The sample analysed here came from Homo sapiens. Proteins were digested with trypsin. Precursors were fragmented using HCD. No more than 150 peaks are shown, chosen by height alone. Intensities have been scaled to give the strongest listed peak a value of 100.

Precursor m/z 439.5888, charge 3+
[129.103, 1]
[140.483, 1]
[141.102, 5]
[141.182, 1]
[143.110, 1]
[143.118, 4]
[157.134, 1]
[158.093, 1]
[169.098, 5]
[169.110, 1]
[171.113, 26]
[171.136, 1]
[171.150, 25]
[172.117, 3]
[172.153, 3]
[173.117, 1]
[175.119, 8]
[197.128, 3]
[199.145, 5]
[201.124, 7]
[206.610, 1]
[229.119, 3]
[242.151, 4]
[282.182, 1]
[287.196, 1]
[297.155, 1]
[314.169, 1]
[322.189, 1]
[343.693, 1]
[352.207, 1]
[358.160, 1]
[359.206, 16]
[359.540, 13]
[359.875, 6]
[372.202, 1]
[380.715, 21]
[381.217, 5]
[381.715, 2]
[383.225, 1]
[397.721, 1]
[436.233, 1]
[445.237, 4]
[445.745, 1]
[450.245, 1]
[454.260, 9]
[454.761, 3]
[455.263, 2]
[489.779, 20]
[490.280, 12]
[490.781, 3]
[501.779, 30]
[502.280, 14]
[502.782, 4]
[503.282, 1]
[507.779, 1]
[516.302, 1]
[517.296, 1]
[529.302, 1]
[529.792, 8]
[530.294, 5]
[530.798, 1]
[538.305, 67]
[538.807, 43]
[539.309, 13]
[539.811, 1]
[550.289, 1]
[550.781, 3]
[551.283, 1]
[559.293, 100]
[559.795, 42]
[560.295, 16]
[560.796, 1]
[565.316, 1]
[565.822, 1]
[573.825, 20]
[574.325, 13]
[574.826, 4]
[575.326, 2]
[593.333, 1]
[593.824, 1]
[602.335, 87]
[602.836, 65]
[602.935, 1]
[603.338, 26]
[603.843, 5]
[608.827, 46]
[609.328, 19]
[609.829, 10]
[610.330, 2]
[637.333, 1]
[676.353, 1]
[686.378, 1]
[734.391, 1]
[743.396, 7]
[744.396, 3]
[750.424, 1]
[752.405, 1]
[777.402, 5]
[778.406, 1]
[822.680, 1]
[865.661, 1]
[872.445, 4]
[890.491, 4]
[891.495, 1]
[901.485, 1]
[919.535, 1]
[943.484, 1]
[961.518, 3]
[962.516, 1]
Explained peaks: 175.119 y1 +R, 322.189 y2 +F, 450.245 y3 +Q, 397.721 y6++ +TSR, 454.260 y7++ +L, 489.779 y8++ +A, 538.305 y9++ +P, 359.206 y9+++, 573.825 y10++ +A, 602.335 y11++ +G, 171.113 b2 +LG, 242.151 b3 +A, 158.093 y1-NH3, 676.353 y5-NH3, 777.402 y6-NH3, 890.491 y7-NH3, 445.745 y7-NH3++, 961.518 y8-NH3, 529.302 y9-H2O++, 529.792 y9-NH3++, 565.316 y10-NH3++, 593.333 y11-H2O++, 593.824 y11-NH3++, 143.118 a2, 141.102 int(AP-CO), 169.098 int(AP), 282.182 int(PAL), 297.155 int(GAPA), 372.202 int(SRQ), 172.117 b2 isotope, 359.540 y9+++ isotope, 359.875 y9+++ 2nd isotope, 454.761 y7++ isotope, 455.263 y7++ 2nd isotope, 490.280 y8++ isotope, 490.781 y8++ 2nd isotope, 530.294 y9-NH3++ isotope, 530.798 y9-NH3++ 2nd isotope, 538.807 y9++ isotope, 539.309 y9++ 2nd isotope, 539.811 y9++ 3rd isotope, 565.822 y10-NH3++ isotope, 574.325 y10++ isotope, 574.826 y10++ 2nd isotope, 575.326 y10++ 3rd isotope, 602.836 y11++ isotope, 603.338 y11++ 2nd isotope, 603.843 y11++ 3rd isotope, 778.406 y6-NH3 isotope, 891.495 y7-NH3 isotope, 962.516 y8-NH3 isotope
Best candidate: LGAPALTSRQFR
Assignment confidence: firm, 99%
Mods: none | Elemental formula: C58H97N19O16 | Theoretical neutral mass: 1315.7361 Da | Precursor error: +6.4 ppm | Share of listed intensity explained: 56% | Organism: Homo sapiens | Observed mass: 1315.745 Da | Residues whose order the peaks leave open: T7-R9